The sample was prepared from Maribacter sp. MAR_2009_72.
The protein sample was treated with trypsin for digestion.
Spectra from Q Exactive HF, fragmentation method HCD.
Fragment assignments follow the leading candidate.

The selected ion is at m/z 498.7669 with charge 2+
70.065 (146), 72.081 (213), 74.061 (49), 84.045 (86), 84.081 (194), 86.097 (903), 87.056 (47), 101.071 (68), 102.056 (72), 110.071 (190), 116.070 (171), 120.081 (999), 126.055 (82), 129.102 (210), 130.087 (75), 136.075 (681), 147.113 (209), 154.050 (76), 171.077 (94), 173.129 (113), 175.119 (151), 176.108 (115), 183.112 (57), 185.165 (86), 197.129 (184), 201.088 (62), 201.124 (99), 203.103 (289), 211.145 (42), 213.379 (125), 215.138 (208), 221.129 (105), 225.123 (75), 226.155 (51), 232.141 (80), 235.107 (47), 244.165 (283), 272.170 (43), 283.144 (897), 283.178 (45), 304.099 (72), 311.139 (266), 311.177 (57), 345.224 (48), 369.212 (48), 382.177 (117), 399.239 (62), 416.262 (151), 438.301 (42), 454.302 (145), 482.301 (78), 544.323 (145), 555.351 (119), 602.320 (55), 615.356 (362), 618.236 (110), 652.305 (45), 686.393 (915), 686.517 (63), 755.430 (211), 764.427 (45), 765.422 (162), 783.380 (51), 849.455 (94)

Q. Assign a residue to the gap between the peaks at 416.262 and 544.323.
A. gap=128.061; residue=glutamine (Q); residue mass=128.059

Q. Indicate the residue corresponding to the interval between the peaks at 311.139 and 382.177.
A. Difference 71.038, in line with alanine (A) (residue mass 71.037).

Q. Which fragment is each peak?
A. {"175.119": "y1+ +R", "232.141": "y2+ +G", "345.224": "y3+ +L", "416.262": "y4+ +A", "544.323": "y5+ +Q", "615.356": "y6+ +A", "686.393": "y7+ +A", "849.455": "y8+ +Y", "311.139": "b2+ +FY", "382.177": "b3+ +A", "652.305": "b6+ +AQA", "399.239": "y4-NH3+", "283.144": "a2+", "235.107": "internal YA", "84.045": "imm(Q-NH3)", "86.097": "imm(L/I)", "101.071": "imm(Q)", "120.081": "imm(F)", "136.075": "imm(Y)"}

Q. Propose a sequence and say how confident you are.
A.
- FYAAQALGR, almost certain

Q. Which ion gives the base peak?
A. The signal at m/z 120.081 corresponds to imm(F), namely the immonium ion of phenylalanine.

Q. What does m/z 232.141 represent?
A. m/z 232.141 = y2+; the last 2 residues (GR), charge 1+.

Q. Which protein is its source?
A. Membrane-bound dehydrogenase domain-containing protein (SAMN05192545_0589, A0ABY0U3F3, Maribacter dokdonensis), residues 613 to 621; the same sequence is also encoded elsewhere (other genes: 2).